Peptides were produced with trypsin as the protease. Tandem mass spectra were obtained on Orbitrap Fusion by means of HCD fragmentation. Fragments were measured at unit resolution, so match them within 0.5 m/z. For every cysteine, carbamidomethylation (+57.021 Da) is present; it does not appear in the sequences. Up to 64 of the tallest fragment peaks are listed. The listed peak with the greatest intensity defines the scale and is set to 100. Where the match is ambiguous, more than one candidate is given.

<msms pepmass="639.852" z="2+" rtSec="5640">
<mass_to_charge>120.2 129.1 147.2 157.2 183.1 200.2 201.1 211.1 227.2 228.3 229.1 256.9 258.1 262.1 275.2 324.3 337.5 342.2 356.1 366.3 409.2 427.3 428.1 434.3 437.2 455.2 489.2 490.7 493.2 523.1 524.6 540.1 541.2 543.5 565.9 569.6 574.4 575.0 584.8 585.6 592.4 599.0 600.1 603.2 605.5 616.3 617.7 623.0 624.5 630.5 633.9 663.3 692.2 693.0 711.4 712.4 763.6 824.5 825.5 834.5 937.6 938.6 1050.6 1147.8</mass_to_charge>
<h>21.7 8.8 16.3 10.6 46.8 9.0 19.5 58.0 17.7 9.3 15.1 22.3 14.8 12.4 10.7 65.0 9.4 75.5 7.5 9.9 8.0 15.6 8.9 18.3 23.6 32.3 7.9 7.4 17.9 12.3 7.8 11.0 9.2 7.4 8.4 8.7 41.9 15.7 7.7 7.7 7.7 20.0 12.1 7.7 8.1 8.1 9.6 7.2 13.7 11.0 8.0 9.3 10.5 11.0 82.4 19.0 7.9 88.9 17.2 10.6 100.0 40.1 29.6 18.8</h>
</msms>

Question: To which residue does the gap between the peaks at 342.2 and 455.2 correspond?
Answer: A gap of 113.0 fits leucine or isoleucine (L/I), residue mass 113.1.

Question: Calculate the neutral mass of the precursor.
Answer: 1277.689 Da, calculated as (m/z − 1.00728) × 2.

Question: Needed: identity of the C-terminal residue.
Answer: Lysine, K.

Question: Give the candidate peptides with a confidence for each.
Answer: MPLLLSMFAQK
Chance of being right: 99%

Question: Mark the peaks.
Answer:
* 147.2 = y1
* 275.2 = y2
* 493.2 = y4
* 624.5 = y5
* 711.4 = y6
* 356.1 = y6^2
* 824.5 = y7
* 937.6 = y8
* 1050.6 = y9
* 1147.8 = y10
* 574.4 = y10^2
* 229.1 = b2
* 342.2 = b3
* 455.2 = b4
* 129.1 = y1-H2O
* 211.1 = b2-H2O
* 324.3 = b3-H2O
* 437.2 = b4-H2O
* 201.1 = a2
* 427.3 = a4
* 120.2 = Imm-F
* 712.4 = y6 M+1
* 825.5 = y7 M+1
* 938.6 = y8 M+1

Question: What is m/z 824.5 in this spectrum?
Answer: The signal at m/z 824.5 is annotated y7: the last 7 residues (LSMFAQK), charge 1+.

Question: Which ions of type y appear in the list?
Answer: y1, y2, y4, y5, y6, y7, y8, y9 and y10.

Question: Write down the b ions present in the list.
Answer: b2, b3 and b4.

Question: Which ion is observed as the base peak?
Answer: m/z 937.6: y8, the last 8 residues (LLSMFAQK), charge 1+.